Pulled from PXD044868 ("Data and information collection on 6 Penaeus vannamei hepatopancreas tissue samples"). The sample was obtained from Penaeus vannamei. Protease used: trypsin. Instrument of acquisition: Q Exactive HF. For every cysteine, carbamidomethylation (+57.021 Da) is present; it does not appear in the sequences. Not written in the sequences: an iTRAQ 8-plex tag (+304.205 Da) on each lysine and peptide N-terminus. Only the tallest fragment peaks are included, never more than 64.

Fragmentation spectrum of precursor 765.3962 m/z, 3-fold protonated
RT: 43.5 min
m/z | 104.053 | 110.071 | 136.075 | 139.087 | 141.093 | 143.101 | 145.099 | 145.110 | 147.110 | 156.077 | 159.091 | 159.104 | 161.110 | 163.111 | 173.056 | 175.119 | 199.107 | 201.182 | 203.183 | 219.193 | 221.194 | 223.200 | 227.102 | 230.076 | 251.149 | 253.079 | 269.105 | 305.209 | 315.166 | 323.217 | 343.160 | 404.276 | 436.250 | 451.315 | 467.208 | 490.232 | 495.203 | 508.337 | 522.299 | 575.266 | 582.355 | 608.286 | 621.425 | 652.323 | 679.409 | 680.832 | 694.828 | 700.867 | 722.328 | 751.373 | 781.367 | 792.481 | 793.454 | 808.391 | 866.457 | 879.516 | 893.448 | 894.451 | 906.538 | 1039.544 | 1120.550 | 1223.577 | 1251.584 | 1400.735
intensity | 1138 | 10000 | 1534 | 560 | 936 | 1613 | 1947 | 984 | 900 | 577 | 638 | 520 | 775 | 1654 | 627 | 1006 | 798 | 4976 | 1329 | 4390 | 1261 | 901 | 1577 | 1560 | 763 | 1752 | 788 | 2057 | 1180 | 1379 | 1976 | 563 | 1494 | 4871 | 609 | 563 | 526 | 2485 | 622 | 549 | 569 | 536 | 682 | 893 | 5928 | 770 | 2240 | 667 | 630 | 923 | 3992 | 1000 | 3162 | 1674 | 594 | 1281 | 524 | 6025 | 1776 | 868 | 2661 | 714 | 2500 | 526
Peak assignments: {"y1": 451.315, "y2": 582.355, "y3": 679.409, "y4": 793.454, "y5": 906.538, "y6^2": 522.299, "y9": 1400.735, "y9^2": 700.867, "b1": 436.250, "b3": 652.323, "b4": 781.367, "b5": 894.451, "b7": 1120.550, "b8": 1251.584, "b9^2": 694.828, "b10^2": 751.373, "b11^2": 808.391, "a5": 866.457, "internal PE-28": 199.107, "internal PE": 227.102, "internal HL": 251.149, "internal MH": 269.105, "internal PEMH": 495.203, "internal PEMHL": 608.286, "internal PEMHLN": 722.328, "imm. M": 104.053, "imm. H": 110.071, "tag ion": 305.209}
First choice: MSEEIPEMHLNPMK
Probability correct: 99%
PTMs: only the fixed ones
Precursor mass error: -2.7 ppm
Matched intensity: 57%
Bond coverage: 11 of 13
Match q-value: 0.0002
Protein: 2-hydroxyacyl-CoA lyase 2 (C7M84_002879, A0A423TPL3)
Location: 384-397
Protein's organism: Penaeus vannamei
Precursor neutral mass: 2293.167 Da